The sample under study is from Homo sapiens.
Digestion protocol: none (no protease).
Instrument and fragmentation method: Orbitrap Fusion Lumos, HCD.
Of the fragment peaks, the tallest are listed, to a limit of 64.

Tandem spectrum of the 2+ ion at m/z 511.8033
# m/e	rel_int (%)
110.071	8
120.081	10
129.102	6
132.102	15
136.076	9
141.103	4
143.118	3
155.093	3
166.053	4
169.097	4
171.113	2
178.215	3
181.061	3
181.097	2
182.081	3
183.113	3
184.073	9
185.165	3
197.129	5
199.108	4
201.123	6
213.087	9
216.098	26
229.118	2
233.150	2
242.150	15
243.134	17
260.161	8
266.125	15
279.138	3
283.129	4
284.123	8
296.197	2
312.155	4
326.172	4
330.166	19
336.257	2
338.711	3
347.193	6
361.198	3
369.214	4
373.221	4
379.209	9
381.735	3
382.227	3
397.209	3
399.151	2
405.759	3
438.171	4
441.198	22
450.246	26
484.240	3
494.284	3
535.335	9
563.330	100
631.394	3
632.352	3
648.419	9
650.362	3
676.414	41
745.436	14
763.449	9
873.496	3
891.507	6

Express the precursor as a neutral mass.
1021.592 Da, where the mass equals 2 times (m/z − 1.00728).

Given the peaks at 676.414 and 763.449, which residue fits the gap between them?
Gap of 87.035 observed, consistent with residue mass 87.032 for serine (S).

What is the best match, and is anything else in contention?
1. HQLALISQL	0.99

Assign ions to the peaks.
y1 132.102
y2 260.161
y3 347.193
b2 266.125
b3 379.209
b4 450.246
b5 563.330
b6 676.414
b6(2+) 338.711
b7 763.449
b7(2+) 382.227
b8 891.507
y2-H2O 242.150
y2-NH3 243.134
y3-NH3 330.166
b3-H2O 361.198
b7-H2O 745.436
b7-H2O(2+) 373.221
b8-H2O 873.496
a5 535.335
a6 648.419
internal IS-H2O 183.113
internal IS 201.123
internal SQ 216.098
imm. H 110.071

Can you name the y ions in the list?
y1, y2 and y3.